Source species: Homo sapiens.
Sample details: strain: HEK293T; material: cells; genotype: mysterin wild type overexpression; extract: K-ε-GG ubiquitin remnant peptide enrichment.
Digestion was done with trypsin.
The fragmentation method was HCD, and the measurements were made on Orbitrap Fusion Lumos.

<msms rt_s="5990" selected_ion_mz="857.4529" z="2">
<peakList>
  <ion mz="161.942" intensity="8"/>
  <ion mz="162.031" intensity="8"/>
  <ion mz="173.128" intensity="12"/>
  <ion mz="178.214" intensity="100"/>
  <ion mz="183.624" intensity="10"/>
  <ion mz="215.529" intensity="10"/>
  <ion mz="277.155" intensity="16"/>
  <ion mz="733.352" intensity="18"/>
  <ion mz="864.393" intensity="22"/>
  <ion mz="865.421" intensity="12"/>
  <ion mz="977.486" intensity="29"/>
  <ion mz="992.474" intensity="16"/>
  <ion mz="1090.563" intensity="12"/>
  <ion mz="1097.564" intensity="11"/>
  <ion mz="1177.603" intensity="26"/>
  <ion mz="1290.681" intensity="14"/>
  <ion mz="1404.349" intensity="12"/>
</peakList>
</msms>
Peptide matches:
  LYFISLLMGGTTNQR (confidence 99%)
Modifications: none
Elemental formula: C77H124N20O22S
Precursor error: -0.4 ppm
Share of listed intensity explained: 41%
Cleavages seen: 7 of 14
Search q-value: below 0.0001
From protein: E3 ubiquitin-protein transferase RMND5A (RMND5A, Q9H871)
Position in protein: 197-211
Organism: Homo sapiens
Neutral mass: 1712.891 Da
Fragment matches:
- 977.49: y9
- 1177.60: y11
- 864.39: y8
- 733.35: y7
- 277.16: b2
- 1290.68: y12
- 1090.56: y10